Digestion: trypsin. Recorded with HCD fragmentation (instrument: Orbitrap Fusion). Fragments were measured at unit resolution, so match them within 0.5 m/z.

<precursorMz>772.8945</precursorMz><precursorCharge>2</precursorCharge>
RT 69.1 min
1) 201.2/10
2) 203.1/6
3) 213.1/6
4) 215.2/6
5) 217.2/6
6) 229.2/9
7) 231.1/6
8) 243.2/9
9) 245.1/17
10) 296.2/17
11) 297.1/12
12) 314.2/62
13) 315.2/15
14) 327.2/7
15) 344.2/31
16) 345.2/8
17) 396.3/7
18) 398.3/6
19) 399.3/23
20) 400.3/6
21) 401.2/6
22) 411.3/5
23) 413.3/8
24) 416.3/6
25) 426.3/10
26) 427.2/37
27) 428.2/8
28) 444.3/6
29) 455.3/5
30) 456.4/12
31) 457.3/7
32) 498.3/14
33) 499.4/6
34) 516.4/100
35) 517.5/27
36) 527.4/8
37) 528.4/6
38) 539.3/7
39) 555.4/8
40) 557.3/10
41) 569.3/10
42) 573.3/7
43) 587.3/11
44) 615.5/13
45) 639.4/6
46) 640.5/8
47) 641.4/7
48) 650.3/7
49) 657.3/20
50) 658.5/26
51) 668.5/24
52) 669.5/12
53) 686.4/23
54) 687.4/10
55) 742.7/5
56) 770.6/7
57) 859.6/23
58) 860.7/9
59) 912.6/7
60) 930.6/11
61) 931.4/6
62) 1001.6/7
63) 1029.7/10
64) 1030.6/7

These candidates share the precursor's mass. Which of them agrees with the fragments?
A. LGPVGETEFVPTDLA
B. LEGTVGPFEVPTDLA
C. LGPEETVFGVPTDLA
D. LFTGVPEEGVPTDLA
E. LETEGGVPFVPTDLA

Which one? E, LETEGGVPFVPTDLA. Compare the matched b and y ions: 5 for A, 8 for B, 5 for C, 5 for D and 10 for E.

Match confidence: confident
Annotation: 516.4 [y5] | 344.2 [b3] | 517.5 [y5 isotope] | 668.5 [b7-H2O] | 859.6 [y8] | 686.4 [b7] | 498.3 [y5-H2O] | 615.5 [y6] | 669.5 [b7-H2O isotope] | 930.6 [b9] | 587.3 [b6] | 569.3 [b6-H2O] | 687.4 [b7 isotope] | 1029.7 [b10] | 860.7 [y8 isotope] | 243.2 [b2] | 1030.6 [b10 isotope] | 1001.6 [a10] | 912.6 [b9-H2O] | 203.1 [y2] | 499.4 [y5-H2O isotope] | 931.4 [b9 isotope] | 401.2 [y4-H2O] | 215.2 [a2] | 455.3 [b4-H2O]